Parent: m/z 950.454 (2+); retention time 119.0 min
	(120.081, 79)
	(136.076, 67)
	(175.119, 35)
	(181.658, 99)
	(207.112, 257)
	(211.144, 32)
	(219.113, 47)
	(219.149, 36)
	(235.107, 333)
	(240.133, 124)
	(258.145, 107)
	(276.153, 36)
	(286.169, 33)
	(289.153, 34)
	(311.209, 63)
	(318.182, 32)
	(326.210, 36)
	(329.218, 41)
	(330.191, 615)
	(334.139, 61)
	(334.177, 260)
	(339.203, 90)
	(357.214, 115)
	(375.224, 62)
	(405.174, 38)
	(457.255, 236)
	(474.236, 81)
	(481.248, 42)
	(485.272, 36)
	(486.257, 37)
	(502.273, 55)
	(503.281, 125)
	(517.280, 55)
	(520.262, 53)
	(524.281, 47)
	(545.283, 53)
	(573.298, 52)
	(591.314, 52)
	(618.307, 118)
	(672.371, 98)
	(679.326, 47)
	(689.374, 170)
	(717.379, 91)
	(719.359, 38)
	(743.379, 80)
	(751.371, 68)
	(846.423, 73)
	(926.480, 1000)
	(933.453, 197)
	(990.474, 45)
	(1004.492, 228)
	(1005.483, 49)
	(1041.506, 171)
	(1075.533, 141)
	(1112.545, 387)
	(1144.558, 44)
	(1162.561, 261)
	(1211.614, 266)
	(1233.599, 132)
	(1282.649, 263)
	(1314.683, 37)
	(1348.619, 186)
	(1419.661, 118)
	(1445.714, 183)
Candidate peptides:
1. AYVFADASAASEVDQVEK - 99%
Cleavages seen: 15 of 17 | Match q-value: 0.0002 | Source protein: HTH-type transcriptional repressor KstR (kstR, P96856) | Taxon: Mycobacterium tuberculosis | Neutral mass: 1898.893 Da | Residues the ladder does not order: A1-Y2, E17-K18
Ions assigned:
	(120.081, 79) F immonium
	(136.076, 67) Y immonium
	(175.119, 35) unknown
	(181.658, 99) unknown
	(207.112, 257) a2
	(211.144, 32) unknown
	(219.113, 47) unknown
	(219.149, 36) unknown
	(235.107, 333) b2
	(240.133, 124) unknown
	(258.145, 107) y2-H2O
	(276.153, 36) y2
	(286.169, 33) unknown
	(289.153, 34) unknown
	(311.209, 63) unknown
	(318.182, 32) internal VFA
	(326.210, 36) unknown
	(329.218, 41) unknown
	(330.191, 615) unknown
	(334.139, 61) internal FAD
	(334.177, 260) b3
	(339.203, 90) unknown
	(357.214, 115) y3-H2O
	(375.224, 62) y3
	(405.174, 38) unknown
	(457.255, 236) unknown
	(474.236, 81) unknown
	(481.248, 42) b4
	(485.272, 36) y4-H2O
	(486.257, 37) y4-NH3
	(502.273, 55) unknown
	(503.281, 125) y4
	(517.280, 55) unknown
	(520.262, 53) unknown
	(524.281, 47) unknown
	(545.283, 53) unknown
	(573.298, 52) unknown
	(591.314, 52) unknown
	(618.307, 118) y5
	(672.371, 98) unknown
	(679.326, 47) unknown
	(689.374, 170) unknown
	(717.379, 91) y6
	(719.359, 38) unknown
	(743.379, 80) unknown
	(751.371, 68) unknown
	(846.423, 73) y7
	(926.480, 1000) unknown
	(933.453, 197) y8
	(990.474, 45) unknown
	(1004.492, 228) y9
	(1005.483, 49) unknown
	(1041.506, 171) unknown
	(1075.533, 141) y10
	(1112.545, 387) unknown
	(1144.558, 44) y11-H2O
	(1162.561, 261) y11
	(1211.614, 266) unknown
	(1233.599, 132) y12
	(1282.649, 263) unknown
	(1314.683, 37) unknown
	(1348.619, 186) y13
	(1419.661, 118) y14
	(1445.714, 183) unknown
Probable co-eluting peptide: VGTVVYAVADPNGIAGGGAGR (2+, m/z 951.00): y1 175.12, y7 545.28, y11 926.48, y12 1041.51, y13 1112.55, y14 1211.61, y15 1282.65, y16 1445.71

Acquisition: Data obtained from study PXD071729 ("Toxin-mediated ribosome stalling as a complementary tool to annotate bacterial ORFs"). Sample organism: Mycobacterium tuberculosis H37Rv. The digesting enzyme was trypsin. Instrument | Orbitrap Eclipse.